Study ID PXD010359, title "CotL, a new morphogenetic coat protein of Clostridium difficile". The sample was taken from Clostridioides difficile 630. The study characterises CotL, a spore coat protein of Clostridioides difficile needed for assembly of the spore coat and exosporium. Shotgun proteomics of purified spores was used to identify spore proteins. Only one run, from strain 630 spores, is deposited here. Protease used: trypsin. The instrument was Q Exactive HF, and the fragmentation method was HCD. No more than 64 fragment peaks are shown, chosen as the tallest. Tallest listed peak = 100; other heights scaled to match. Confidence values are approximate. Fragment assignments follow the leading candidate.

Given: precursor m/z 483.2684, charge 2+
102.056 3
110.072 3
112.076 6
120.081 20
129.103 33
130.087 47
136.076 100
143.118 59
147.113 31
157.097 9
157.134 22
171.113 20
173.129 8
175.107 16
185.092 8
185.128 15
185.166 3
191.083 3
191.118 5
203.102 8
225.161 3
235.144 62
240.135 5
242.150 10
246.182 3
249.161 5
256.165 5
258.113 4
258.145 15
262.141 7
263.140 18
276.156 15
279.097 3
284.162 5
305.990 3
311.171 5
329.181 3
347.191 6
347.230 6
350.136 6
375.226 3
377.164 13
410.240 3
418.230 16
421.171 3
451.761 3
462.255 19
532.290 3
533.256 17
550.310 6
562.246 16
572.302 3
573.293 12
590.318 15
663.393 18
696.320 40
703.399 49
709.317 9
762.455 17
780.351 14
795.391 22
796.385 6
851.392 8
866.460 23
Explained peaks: imm Y at 136.076; a2 at 235.144; y6 at 703.399; y1-NH3 at 130.087; y1-H2O at 129.103; y1 at 147.113; y7 at 866.460; y4 at 462.255; b2 at 263.140; y2-H2O at 258.145; y5 at 590.318; y2 at 276.156; internal LQ at 242.150; internal LQS-H2O at 311.171; y3 at 375.226; internal LQS at 329.181; imm E at 102.056; y5-H2O at 572.302
First choice: VYLQSVEK
Confidence: very strong, 99%
PTMs: none
Elemental formula: C44H72N10O14
Monoisotopic mass: 964.5229 Da
Precursor mass error: -0.7 ppm
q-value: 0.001
From protein: CRISPR-associated Cas3 family helicase (CD630_29780, Q184G8)
Protein positions: 172-179
Taxon: Clostridioides difficile
Observed mass: 964.522 Da
Order not fixed by the main ion series: none